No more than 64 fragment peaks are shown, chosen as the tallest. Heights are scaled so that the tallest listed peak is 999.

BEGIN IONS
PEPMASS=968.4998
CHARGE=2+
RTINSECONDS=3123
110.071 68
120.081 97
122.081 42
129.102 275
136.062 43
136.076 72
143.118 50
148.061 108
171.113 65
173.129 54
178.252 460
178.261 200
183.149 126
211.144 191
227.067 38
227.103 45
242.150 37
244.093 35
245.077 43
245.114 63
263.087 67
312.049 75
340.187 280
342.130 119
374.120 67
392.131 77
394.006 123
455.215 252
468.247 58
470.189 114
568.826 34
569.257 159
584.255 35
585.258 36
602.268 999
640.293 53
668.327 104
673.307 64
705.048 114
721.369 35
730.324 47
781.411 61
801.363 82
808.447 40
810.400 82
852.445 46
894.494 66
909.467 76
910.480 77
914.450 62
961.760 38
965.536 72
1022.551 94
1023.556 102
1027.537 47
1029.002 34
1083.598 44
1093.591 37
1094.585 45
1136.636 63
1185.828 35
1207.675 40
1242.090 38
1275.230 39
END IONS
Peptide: GIAPEDQVVLLAGAPLEDE
Chance of being right: 0.99
Modifications: none
Chemical formula: C85H138N20O31
Calculated monoisotopic mass: 1934.9837 Da
Error: +0.7 ppm
Share of listed intensity explained: 52%
Bonds covered: 13 of 18
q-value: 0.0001
Source protein: Ubiquitin-like FUBI-ribosomal protein eS30 fusion protein (FAU, P62861)
Species: Homo sapiens
Neutral mass: 1934.985 Da
Order not shown by the fragments: G1-I2, P4-E5, D6-V8, P15-L16
Interpreted peaks: 143.118 a(2), 148.061 y(1), 171.113 b(2), 242.150 b(3), 245.077 y(2)-H2O, 263.087 y(2), 340.187 int. PLE, 342.130 int. PED, 374.120 y(3)-H2O, 392.131 y(3), 455.215 int. PLED, 468.247 b(5), 470.189 int. PEDQ, 569.257 int. PEDQV, 584.255 y(5)-H2O, 602.268 y(5), 668.327 int. PEDQVV, 673.307 y(6), 730.324 y(7), 801.363 y(8), 810.400 b(8), 909.467 b(9), 914.450 y(9), 1022.551 b(10), 1023.556 b(10) M+1, 1027.537 y(10)

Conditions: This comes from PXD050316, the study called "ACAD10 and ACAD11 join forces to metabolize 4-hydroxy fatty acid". Sample organism: Homo sapiens. Experimental condition: material: cell lysate affinity pull-down; extract: anti-HA pull-down. Protease: Glu-C. The fragmentation method was HCD, and the measurements were made on Orbitrap Fusion Lumos.